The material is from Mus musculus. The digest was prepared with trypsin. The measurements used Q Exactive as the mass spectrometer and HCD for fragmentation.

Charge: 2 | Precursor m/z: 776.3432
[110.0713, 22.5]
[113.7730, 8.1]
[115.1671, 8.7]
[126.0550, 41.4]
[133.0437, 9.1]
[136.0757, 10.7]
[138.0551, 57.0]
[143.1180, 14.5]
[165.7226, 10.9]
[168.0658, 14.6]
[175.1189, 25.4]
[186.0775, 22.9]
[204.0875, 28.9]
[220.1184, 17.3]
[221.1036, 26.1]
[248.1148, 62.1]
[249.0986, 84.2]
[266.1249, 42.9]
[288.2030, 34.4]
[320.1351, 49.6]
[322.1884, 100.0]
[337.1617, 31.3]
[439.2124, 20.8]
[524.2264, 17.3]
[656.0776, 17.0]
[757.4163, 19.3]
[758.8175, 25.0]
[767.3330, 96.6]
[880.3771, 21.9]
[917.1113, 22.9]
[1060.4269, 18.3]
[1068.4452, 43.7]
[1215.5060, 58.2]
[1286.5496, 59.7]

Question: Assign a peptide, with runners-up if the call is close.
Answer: QHAFGMAENEDFR
Confidence in the match: secure

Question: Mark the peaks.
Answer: H immonium 110.07, y1 175.12, b2-H2O 248.11, b2-NH3 249.10, b2 266.12, b3-NH3 320.14, y2 322.19, b3 337.16, b5-NH3 524.23, precursor-H2O²⁺ 767.33, y7 880.38, y9 1068.45, y10 1215.51, y11 1286.55

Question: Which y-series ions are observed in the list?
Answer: y1, y2, y7, y9, y10 and y11.

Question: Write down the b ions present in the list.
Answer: b2 and b3.